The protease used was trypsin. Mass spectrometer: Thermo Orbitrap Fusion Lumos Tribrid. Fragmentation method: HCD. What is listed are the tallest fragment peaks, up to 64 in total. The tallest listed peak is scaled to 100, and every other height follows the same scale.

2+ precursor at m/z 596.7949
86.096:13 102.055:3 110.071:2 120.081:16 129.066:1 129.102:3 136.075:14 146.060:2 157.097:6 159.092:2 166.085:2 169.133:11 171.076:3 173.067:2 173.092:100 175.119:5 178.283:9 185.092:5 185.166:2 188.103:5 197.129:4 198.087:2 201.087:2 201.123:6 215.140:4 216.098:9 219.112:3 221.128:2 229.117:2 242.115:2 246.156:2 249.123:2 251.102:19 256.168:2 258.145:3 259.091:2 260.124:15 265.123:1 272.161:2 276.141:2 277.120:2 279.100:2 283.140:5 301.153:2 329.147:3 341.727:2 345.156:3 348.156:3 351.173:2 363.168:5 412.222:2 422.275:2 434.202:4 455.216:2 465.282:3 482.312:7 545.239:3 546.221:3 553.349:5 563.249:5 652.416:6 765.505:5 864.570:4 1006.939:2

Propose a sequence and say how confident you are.
1. NTFAEVTGLSPG [0.99]

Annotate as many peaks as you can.
L/I immonium 86.096
E immonium 102.055
F immonium 120.081
SP-CO internal 157.097
y2 173.092
SP internal 185.092
a2 188.103
b2-H2O 198.087
AE internal 201.087
VT internal 201.123
b2 216.098
FA internal 219.112
TF-CO internal 221.128
EV internal 229.117
y3-H2O 242.115
TF internal 249.123
VTG internal 258.145
y3 260.124
TGL internal 272.161
b3-H2O 345.156
FAE internal 348.156
b3 363.168
y5-H2O 412.222
b4 434.202
b5-H2O 545.239
b5-NH3 546.221
b5 563.249

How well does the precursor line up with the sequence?
m/z (calc) = 596.7959; error = -1.6 ppm.

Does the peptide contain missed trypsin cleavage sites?
There are none.

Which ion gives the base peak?
m/z 173.092: y2, the last 2 residues (PG), charge 1+.

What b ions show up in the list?
b2, b3, b4 and b5.